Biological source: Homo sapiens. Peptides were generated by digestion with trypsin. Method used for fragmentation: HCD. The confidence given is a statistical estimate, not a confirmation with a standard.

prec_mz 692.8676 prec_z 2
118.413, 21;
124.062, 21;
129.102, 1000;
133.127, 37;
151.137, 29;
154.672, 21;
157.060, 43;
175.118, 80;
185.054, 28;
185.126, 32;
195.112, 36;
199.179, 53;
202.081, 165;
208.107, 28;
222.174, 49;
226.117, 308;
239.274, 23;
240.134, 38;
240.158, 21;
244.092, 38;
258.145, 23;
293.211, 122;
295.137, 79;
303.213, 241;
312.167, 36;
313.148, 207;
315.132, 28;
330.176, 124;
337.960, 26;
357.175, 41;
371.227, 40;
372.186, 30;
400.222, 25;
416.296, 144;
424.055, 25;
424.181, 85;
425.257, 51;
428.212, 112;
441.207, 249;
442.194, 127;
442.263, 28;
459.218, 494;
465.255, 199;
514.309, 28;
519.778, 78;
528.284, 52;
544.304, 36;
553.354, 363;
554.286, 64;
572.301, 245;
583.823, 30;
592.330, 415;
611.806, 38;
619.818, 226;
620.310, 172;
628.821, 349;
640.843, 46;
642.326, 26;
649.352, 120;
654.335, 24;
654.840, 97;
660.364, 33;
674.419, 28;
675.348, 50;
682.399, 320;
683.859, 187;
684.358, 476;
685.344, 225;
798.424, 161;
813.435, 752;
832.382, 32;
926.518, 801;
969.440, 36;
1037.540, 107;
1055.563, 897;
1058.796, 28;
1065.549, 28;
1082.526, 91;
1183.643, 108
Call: SNKEIMEHIRK
Match probability: 99%
Chemical formula: C58H101N19O18S
Precursor error: -6.2 ppm
Matched intensity: 72%
Backbone bonds with an ion: 10 of 10
From protein: Small ribosomal subunit protein mS25 (MRPS25, P82663)
Neutral mass: 1383.721 Da
Assigned peaks: [(129.10, "y(1)-H2O"), (1055.56, "y(8)"), (926.52, "y(7)"), (813.44, "y(6)"), (459.22, "b(4)"), (684.36, "prec-NH3²⁺"), (592.33, "y(9)²⁺"), (553.35, "y(4)"), (682.40, "y(5)"), (441.21, "b(4)-H2O"), (572.30, "b(5)"), (303.21, "y(2)"), (619.82, "b(10)²⁺"), (313.15, "b(3)-NH3"), (683.86, "prec-H2O²⁺"), (202.08, "b(2)"), (416.30, "y(3)"), (442.19, "b(4)-NH3"), (330.18, "b(3)"), (649.35, "y(10)²⁺"), (1082.53, "b(9)"), (554.29, "b(5)-H2O"), (528.28, "y(8)²⁺"), (640.84, "y(10)-NH3²⁺"), (371.23, "int KEI"), (240.13, "int KE-H2O"), (312.17, "b(3)-H2O"), (544.30, "a(5)"), (969.44, "b(8)"), (832.38, "b(7)"), (583.82, "y(9)-NH3²⁺"), (372.19, "int NKE"), (185.05, "b(2)-NH3"), (258.15, "int KE")]